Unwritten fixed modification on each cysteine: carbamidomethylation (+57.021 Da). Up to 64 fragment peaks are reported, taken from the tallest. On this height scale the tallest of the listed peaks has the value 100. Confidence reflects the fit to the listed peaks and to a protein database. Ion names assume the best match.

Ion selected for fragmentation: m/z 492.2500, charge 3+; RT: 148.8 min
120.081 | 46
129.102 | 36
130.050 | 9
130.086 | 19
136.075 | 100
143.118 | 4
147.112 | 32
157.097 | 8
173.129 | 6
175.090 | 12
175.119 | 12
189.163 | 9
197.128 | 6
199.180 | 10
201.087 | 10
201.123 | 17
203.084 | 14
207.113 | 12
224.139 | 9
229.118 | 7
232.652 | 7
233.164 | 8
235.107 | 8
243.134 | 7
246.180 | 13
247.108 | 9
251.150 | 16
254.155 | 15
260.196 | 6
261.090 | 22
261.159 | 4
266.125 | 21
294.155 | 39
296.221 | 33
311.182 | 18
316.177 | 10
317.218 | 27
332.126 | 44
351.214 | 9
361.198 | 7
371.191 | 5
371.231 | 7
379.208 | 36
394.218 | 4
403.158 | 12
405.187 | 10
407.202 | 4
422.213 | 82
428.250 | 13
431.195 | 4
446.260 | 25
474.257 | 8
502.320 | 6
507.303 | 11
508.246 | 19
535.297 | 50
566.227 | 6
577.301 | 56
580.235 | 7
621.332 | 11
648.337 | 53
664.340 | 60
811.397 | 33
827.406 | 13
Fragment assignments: 129.102 [a1]; 130.086 [y1-17]; 136.075 [imm Y]; 147.112 [y1]; 157.097 [b1]; 175.090 [int AM-28]; 201.087 [int EA]; 203.084 [int AM]; 207.113 [int YA-28]; 235.107 [int YA]; 243.134 [int IE]; 246.180 [y2]; 261.090 [int ME]; 266.125 [int HQ]; 294.155 [b2]; 317.218 [y3]; 332.126 [int AME]; 371.191 [int QIE]; 379.208 [int HQI]; 394.218 [a3]; 405.187 [b3-17]; 422.213 [b3]; 428.250 [y4-18]; 431.195 [int MEAV]; 446.260 [y4]; 507.303 [a4]; 508.246 [int HQIE]; 535.297 [b4]; 577.301 [y5]; 648.337 [y6]; 664.340 [b5]; 811.397 [y7]; 827.406 [b6]
Match: (carb)-IHQIEYAMEAVK 0.99
Modified residues: carbamylation on the N-terminus
Monoisotopic mass: 1473.7286 Da
Intensity explained: 73%
Bond coverage: 11 of 11

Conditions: The biological material was derived from Homo sapiens. Protein cleavage by trypsin. Fragmented by HCD.